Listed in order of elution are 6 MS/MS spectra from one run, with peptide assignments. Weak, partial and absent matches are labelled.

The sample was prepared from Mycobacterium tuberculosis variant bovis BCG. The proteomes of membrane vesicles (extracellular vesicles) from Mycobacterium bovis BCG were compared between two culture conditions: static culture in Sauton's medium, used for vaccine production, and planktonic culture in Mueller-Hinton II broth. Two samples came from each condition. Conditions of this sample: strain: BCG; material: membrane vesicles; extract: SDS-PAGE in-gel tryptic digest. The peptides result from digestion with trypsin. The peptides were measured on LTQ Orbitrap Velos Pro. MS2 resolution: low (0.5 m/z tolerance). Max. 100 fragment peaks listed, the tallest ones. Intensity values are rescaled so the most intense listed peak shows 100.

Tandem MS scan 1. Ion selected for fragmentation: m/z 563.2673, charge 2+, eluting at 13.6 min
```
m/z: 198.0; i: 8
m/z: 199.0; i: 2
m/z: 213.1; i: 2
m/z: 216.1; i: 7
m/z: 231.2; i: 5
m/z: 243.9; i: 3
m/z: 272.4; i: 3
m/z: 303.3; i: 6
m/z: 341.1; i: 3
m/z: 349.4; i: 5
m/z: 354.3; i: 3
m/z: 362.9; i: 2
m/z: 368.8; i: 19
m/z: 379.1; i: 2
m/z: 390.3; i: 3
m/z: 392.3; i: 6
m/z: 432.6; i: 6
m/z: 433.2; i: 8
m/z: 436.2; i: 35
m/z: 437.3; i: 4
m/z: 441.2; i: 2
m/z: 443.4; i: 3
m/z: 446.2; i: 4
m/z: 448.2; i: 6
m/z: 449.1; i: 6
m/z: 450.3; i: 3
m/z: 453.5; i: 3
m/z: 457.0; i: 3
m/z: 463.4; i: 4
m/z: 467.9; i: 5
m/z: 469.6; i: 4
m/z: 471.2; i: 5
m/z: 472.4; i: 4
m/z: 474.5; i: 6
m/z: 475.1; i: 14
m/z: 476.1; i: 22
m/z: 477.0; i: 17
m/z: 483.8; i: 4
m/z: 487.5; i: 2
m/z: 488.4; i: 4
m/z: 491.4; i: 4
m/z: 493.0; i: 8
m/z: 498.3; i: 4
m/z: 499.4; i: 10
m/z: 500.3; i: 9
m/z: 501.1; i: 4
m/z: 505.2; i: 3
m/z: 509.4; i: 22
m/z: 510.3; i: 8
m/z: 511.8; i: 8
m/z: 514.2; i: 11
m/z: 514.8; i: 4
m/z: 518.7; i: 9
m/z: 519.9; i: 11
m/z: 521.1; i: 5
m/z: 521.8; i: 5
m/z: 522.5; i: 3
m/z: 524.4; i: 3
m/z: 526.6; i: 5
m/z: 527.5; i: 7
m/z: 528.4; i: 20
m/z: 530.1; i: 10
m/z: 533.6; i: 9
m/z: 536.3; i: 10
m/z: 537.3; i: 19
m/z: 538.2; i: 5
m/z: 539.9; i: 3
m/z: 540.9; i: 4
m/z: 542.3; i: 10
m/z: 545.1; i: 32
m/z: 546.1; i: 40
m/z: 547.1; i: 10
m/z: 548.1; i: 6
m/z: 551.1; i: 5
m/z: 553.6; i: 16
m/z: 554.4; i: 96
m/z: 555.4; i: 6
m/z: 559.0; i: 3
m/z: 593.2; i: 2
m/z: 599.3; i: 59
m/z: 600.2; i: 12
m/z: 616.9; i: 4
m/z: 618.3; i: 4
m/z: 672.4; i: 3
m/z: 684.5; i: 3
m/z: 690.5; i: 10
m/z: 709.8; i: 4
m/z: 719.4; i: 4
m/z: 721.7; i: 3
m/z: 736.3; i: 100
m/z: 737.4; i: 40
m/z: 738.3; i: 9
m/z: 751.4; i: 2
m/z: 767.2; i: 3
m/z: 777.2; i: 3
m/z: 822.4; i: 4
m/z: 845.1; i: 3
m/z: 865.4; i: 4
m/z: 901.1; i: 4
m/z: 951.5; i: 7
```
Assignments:
| m/z | ion |
|---|---|
| 368.8 | y6^2+ |
| 390.3 | b4 |
| 436.2 | y4 |
| 437.3 | y4 iso1 |
| 476.1 | y8^2+ or b9^2+ |
| 509.4 | b5-H2O |
| 519.9 | y9^2+ |
| 554.4 | parent-H2O^2+ |
| 599.3 | y5 |
| 600.2 | y5 iso1 |
| 690.5 | b6 |
| 736.3 | y6 |
| 737.4 | y6 iso1 |
Best match: SSSKHYSSSR (prob. 99%)

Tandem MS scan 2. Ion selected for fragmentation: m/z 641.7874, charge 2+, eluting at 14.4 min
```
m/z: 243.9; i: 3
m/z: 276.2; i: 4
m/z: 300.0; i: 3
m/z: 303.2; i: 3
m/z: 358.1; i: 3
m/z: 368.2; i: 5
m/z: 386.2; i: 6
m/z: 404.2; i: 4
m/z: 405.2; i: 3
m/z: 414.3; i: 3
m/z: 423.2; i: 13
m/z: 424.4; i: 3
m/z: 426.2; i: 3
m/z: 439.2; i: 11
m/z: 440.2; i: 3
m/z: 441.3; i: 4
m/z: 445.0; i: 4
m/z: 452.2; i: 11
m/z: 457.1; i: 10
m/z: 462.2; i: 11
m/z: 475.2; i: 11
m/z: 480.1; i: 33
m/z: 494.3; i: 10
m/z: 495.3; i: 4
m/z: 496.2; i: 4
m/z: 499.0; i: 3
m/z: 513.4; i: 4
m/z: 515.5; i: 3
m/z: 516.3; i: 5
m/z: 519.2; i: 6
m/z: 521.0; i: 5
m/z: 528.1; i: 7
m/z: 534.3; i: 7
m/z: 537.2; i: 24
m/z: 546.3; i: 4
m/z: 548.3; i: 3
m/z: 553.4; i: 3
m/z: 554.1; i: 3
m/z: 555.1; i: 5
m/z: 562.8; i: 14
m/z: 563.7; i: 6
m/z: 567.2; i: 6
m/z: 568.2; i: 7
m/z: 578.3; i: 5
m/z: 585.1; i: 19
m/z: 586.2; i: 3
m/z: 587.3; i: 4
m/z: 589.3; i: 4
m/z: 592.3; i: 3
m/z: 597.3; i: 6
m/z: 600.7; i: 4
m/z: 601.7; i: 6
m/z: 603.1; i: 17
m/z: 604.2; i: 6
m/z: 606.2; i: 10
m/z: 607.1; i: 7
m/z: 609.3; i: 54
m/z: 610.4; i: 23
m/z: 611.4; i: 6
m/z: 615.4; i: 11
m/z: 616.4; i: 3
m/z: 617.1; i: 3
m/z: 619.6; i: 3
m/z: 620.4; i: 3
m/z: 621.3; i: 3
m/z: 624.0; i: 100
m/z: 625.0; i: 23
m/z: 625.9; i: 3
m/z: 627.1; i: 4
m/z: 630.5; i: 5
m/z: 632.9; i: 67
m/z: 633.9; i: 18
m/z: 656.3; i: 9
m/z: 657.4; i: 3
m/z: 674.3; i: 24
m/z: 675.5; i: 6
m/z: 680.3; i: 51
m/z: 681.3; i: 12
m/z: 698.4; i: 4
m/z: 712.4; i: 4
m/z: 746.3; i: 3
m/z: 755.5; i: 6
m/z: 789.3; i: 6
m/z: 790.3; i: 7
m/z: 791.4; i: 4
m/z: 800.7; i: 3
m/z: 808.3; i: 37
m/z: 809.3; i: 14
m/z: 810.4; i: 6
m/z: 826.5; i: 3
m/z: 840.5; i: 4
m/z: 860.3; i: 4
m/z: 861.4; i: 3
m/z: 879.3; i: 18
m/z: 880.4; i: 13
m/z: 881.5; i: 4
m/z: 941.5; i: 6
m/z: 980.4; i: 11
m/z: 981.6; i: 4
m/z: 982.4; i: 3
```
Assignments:
| m/z | ion |
|---|---|
| 276.2 | y2 |
| 303.2 | b4 |
| 386.2 | b5-H2O |
| 404.2 | b5 |
| 423.2 | y3 |
| 457.1 | b6-H2O |
| 475.2 | b6 |
| 494.3 | y4 |
| 495.3 | y4 iso1 |
| 562.8 | y11^2+ |
| 606.2 | y12^2+ |
| 609.3 | y5 |
| 610.4 | y5 iso1 |
| 632.9 | parent-H2O^2+ |
| 656.3 | b8-H2O |
| 657.4 | b8-H2O iso1 |
| 674.3 | b8 |
| 680.3 | y6 |
| 681.3 | y6 iso1 |
| 789.3 | b9 |
| 790.3 | y7-H2O |
| 808.3 | y7 |
| 809.3 | y7 iso1 |
| 860.3 | b10 |
| 879.3 | y8 |
| 980.4 | y9 |
| 981.6 | y9 iso1 |
Best match: ASGSTAQAN(+0.98)AM(+15.99)TR (prob. 98%)

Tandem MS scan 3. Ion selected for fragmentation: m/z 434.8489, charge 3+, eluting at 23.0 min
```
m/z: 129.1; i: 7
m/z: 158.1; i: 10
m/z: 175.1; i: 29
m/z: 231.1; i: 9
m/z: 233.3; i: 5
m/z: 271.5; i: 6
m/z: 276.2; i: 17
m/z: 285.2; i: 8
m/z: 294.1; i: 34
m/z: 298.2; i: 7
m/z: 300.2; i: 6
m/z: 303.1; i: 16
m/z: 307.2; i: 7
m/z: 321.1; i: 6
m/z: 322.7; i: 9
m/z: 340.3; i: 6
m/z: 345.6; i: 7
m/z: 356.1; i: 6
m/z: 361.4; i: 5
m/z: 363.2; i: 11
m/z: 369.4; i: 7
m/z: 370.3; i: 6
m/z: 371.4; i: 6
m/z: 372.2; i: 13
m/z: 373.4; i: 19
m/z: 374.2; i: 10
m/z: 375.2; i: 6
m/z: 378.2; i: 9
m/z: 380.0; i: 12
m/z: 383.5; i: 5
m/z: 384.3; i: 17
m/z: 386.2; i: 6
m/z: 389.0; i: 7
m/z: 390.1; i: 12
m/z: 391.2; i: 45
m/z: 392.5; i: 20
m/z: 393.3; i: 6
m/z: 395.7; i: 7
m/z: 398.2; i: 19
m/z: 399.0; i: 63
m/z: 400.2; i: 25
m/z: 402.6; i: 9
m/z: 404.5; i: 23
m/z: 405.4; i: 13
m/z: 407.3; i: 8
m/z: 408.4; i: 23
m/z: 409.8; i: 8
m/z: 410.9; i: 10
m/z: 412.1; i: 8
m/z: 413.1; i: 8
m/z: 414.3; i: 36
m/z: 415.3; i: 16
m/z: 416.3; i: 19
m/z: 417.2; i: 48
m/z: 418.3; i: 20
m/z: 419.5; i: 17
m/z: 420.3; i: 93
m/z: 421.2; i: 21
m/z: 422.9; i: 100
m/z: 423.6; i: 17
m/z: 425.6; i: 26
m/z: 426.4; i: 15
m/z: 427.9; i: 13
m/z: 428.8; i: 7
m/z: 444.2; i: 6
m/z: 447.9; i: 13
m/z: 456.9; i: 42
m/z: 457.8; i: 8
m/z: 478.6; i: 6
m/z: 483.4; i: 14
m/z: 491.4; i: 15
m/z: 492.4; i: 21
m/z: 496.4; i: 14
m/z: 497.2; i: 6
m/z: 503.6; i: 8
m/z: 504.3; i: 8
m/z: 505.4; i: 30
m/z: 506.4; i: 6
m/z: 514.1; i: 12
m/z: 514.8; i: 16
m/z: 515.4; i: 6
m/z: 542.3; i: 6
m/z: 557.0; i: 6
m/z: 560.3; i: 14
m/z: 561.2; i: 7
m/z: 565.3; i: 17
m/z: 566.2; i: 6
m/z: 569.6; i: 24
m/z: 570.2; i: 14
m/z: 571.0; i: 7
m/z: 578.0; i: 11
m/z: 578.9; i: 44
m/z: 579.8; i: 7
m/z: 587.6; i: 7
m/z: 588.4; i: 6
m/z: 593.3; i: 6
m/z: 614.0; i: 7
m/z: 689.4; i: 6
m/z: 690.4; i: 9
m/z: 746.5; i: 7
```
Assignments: none
Best match: unassigned

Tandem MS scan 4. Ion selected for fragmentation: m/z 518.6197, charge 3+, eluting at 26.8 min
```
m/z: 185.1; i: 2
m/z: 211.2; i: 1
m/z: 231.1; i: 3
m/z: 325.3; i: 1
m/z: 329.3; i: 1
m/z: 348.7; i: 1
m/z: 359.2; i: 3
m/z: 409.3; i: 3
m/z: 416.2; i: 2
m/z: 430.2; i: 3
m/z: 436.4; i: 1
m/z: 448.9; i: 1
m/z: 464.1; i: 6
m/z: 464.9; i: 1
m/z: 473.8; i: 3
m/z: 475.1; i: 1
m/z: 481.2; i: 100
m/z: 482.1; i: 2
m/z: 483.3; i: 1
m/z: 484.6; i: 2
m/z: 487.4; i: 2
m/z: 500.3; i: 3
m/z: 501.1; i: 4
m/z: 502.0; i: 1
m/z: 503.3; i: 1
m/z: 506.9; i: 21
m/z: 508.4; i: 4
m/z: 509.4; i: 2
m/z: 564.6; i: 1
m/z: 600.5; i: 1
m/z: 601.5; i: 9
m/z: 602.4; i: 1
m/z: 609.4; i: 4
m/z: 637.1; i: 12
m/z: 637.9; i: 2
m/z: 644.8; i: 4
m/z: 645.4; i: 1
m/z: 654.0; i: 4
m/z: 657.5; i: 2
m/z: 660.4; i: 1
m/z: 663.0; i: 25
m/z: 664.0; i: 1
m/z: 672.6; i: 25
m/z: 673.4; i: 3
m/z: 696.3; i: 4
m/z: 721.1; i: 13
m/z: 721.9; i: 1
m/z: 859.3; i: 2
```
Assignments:
| m/z | ion |
|---|---|
| 359.2 | y3 |
| 464.1 | y9^2+ |
| 481.2 | y14^3+ |
| 487.4 | y4 |
| 601.5 | y11^2+ |
| 637.1 | y12^2+ |
| 657.5 | y6 |
| 672.6 | y13^2+ |
| 721.1 | y14^2+ |
Best match: IPAAC(+57.02)N(+0.98)GLVGLKPSR (prob. 90%)

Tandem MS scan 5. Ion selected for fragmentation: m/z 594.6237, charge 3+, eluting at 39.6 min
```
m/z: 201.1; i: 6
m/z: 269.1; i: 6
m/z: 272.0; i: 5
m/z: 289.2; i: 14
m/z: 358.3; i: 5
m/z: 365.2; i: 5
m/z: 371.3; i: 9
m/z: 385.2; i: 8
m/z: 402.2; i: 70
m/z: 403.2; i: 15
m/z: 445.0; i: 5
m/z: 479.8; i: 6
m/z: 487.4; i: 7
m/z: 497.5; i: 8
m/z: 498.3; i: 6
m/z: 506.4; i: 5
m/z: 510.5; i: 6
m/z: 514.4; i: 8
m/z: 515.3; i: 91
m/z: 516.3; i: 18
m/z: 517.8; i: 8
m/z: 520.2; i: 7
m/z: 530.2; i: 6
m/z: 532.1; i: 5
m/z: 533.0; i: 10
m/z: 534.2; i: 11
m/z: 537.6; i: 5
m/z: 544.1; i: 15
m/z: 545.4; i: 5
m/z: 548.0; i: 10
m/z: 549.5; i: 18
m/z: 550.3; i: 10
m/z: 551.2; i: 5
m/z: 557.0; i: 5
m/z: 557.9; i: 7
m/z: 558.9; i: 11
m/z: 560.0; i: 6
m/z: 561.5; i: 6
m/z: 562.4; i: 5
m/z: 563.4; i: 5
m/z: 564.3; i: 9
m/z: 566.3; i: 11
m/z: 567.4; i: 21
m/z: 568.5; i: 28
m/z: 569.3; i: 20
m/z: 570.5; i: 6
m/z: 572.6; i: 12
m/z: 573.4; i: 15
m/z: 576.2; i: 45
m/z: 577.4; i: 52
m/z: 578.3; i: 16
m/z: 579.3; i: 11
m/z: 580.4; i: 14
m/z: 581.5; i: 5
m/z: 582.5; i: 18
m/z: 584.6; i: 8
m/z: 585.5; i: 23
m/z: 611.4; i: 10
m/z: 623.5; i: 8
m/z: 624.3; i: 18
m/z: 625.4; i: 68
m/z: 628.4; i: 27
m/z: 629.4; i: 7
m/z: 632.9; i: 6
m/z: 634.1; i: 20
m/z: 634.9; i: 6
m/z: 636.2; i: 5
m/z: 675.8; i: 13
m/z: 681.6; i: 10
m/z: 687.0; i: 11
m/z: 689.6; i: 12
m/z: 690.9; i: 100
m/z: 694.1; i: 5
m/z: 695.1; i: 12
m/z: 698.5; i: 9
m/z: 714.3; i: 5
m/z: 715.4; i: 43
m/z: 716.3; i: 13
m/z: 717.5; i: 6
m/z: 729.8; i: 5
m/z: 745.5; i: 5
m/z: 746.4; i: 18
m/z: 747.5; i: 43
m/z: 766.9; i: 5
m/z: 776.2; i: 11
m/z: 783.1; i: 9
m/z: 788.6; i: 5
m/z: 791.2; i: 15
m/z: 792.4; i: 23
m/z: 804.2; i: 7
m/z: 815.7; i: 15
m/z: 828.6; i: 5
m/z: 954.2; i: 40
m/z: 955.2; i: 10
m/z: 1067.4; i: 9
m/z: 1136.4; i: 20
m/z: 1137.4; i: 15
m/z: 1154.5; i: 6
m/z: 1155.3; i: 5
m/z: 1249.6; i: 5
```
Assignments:
| m/z | ion |
|---|---|
| 289.2 | y2 |
| 358.3 | y6^2+ |
| 385.2 | y3-NH3 |
| 402.2 | y3 |
| 403.2 | y3 iso1 |
| 515.3 | y4 |
| 516.3 | y4 iso1 |
| 534.2 | b8^2+ |
| 577.4 | b9^2+ |
| 611.4 | y5-NH3 |
| 625.4 | b10-H2O^2+ |
| 628.4 | y5 |
| 629.4 | y5 iso1 |
| 634.1 | b10^2+ |
| 690.9 | b11^2+ |
| 715.4 | y6 |
| 716.3 | y6 iso1 |
| 747.5 | b12^2+ |
| 791.2 | b6 |
| 954.2 | b7 |
| 955.2 | b7 iso1 |
| 1067.4 | b8 |
| 1136.4 | b9-H2O |
| 1137.4 | b9-H2O iso1 |
| 1154.5 | b9 |
| 1155.3 | b9 iso1 |
Best match: (+57.02)-MPC(+57.02)TEDYLSLILNR (prob. 50%) / MPC(+57.02)TED(+57.02)YLSLILNR (prob. 10%) / MPC(+57.02)TE(+57.02)DYLSLILNR (prob. 10%)
The site of the modification is ambiguous.

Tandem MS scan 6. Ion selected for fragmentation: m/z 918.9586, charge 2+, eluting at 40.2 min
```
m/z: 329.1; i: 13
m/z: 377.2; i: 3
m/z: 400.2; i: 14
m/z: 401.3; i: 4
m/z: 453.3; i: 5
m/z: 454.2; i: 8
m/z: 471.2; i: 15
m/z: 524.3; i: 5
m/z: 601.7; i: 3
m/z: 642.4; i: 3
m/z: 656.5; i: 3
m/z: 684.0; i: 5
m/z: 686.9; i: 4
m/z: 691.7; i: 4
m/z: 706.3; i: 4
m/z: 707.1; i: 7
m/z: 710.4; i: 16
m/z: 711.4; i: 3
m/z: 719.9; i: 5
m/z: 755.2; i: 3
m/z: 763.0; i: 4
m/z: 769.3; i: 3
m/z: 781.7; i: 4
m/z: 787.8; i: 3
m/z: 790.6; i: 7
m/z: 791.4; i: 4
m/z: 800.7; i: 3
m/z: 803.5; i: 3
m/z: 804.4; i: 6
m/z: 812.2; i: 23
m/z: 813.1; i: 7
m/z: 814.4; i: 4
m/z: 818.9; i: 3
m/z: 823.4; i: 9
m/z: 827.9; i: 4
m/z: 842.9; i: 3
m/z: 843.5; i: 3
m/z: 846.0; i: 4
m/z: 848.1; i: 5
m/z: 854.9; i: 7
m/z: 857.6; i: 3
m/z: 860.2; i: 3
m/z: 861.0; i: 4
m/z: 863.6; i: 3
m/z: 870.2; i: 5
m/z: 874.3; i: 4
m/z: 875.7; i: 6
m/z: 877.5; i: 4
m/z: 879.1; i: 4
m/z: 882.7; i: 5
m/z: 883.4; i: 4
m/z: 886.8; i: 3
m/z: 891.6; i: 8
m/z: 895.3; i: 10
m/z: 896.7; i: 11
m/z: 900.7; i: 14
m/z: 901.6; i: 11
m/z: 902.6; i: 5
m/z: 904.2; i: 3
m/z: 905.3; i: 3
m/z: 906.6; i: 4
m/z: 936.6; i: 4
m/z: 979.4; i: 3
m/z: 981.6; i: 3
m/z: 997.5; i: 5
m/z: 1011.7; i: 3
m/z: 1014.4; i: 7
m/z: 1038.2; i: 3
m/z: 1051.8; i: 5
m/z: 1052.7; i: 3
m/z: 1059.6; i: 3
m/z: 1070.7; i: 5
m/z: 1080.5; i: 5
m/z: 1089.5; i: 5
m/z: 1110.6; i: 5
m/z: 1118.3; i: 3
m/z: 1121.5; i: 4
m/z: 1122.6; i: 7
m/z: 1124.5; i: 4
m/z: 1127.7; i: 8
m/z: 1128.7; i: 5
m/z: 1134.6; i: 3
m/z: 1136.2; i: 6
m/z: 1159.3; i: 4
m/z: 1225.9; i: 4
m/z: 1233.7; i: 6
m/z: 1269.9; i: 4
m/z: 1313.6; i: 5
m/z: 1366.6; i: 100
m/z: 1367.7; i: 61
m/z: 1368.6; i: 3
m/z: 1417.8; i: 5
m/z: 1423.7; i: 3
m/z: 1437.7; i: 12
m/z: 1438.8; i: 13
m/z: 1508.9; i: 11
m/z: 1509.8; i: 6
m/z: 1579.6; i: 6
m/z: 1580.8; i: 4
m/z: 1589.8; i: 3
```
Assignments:
| m/z | ion |
|---|---|
| 329.1 | b3 |
| 377.2 | y3 |
| 400.2 | b4 |
| 401.3 | b4 iso1 |
| 453.3 | b5-H2O |
| 454.2 | b5-NH3 |
| 471.2 | b5 |
| 524.3 | y4 |
| 710.4 | y5 |
| 711.4 | y5 iso1 |
| 823.4 | y6 |
| 883.4 | b9-H2O |
| 936.6 | y7 |
| 1122.6 | y9 |
| 1127.7 | b11 |
| 1128.7 | b11 iso1 |
| 1313.6 | b12 |
| 1366.6 | y11 |
| 1367.7 | y11 iso1 |
| 1437.7 | y12 |
| 1438.8 | y12 iso1 |
| 1508.9 | y13 |
| 1509.8 | y13 iso1 |
| 1589.8 | b14 |
Best match: (+57.02)-SLAAAPFADILWM(+15.99)ETK (prob. 65%)